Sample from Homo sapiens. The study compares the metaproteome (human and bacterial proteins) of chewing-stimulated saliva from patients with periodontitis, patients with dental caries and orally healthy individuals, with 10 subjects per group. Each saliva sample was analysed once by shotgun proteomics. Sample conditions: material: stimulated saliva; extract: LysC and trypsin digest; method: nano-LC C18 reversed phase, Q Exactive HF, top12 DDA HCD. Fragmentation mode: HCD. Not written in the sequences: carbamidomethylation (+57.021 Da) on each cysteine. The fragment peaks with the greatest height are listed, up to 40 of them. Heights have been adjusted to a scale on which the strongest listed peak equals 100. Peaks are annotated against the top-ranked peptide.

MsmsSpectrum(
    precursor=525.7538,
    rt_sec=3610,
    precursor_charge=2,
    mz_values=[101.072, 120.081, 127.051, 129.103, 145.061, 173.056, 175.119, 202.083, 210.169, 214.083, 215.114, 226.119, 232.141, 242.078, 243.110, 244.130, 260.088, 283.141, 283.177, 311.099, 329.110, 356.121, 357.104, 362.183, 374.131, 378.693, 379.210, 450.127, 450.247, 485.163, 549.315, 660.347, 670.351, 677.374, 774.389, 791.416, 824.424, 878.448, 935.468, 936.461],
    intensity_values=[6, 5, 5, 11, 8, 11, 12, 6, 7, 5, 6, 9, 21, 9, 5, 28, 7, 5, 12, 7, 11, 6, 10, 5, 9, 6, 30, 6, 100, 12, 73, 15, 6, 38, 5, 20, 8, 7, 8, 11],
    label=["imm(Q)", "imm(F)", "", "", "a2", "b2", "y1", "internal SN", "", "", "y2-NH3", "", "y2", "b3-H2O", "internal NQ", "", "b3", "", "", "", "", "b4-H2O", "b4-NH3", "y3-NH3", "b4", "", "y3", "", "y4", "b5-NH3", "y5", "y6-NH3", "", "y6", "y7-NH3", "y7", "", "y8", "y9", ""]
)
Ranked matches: {"N(deam)GSNQVAFGR": "99%"}
PTMs: deamidation on N1; Chemical formula: C43H67N15O16; Neutral mass: 1049.493 Da